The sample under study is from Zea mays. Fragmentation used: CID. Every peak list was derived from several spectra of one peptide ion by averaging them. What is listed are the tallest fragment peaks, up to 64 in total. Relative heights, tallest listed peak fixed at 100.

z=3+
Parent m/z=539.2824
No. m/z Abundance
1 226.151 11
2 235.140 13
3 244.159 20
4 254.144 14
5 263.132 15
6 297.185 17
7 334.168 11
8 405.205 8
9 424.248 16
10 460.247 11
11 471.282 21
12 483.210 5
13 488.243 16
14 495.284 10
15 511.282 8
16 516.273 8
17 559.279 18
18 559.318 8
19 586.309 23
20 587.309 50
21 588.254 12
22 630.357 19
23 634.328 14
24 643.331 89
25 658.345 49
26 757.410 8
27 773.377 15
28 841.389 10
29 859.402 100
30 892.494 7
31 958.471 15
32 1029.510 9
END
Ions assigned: 859.402 (y9); 643.331 (y7); 587.309 (b6); 658.345 (b7); 586.309 (y6); 471.282 (y5); 244.159 (y2); 630.357 (a7); 488.243 (b5); 424.248 (internal PGVAV); 263.132 (b2); 958.471 (y10); 254.144 (internal PGV); 235.140 (a2); 334.168 (b3); 226.151 (y2-H2O); 460.247 (a5); 841.389 (y9-H2O); 1029.510 (y11); 559.318 (a6); 757.410 (b8); 511.282 (internal PGVAVS)
Match: VYAPGVAVSEGN(deam)GGLPK - very strong, 99%
Modified residues: deamidation on N12
Molecular formula: C72H114N18O24
Theoretical neutral mass: 1614.8253 Da
Explained intensity: 83%
Bond coverage: 10 of 16
Residues the ladder does not order: V1-Y2, P4-G5, S9-E10, G13-L15, P16-K17